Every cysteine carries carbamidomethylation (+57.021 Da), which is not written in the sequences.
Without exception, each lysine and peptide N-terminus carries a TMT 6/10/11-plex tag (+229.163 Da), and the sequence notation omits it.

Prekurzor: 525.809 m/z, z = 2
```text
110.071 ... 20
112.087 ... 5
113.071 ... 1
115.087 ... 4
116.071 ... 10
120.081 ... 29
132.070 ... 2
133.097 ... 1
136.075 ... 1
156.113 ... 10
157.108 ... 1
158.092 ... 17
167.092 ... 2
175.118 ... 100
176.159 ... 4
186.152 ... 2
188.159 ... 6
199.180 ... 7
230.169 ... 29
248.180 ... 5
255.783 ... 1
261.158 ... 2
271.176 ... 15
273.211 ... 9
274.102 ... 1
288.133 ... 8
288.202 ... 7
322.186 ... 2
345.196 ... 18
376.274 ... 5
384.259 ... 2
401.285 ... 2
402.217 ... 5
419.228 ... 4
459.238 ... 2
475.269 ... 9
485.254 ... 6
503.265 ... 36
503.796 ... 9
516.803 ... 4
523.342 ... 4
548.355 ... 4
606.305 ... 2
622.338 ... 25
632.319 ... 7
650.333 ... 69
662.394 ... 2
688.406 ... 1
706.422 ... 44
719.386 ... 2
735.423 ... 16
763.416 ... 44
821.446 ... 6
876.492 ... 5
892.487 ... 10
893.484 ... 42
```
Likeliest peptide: DGTFLIR (50%); DGTFLLR (50%)
Observed mass: 1049.603 Da
Labelled peaks (top candidate): 112.087 = imm. R-NH3 | 120.081 = imm. F | 157.108 = y1-H2O | 158.092 = y1-NH3 | 175.118 = y1 | 230.169 = whole tag | 261.158 = int FL | 271.176 = y2-NH3 | 288.202 = y2 | 345.196 = b1 | 384.259 = y3-NH3 | 401.285 = y3 | 402.217 = b2 | 419.228 = int GTFL | 475.269 = a3 | 485.254 = b3-H2O | 503.265 = b3 | 516.803 = parent-H2O²⁺ | 548.355 = y4 | 622.338 = a4 | 632.319 = b4-H2O | 650.333 = b4 | 688.406 = y6-H2O | 706.422 = y6 | 735.423 = a5 | 763.416 = b5 | 876.492 = b6

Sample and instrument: Species sampled: Mus musculus. Sample details: material: CD4+ T cell blasts; extract: streptavidin affinity purification; mixed: p110δ-AviTag vs control pull-down, unstimulated vs TCR-stimulated. The proteins were cleaved with trypsin. MS2 spectra: HCD, acquired on Q Exactive Plus.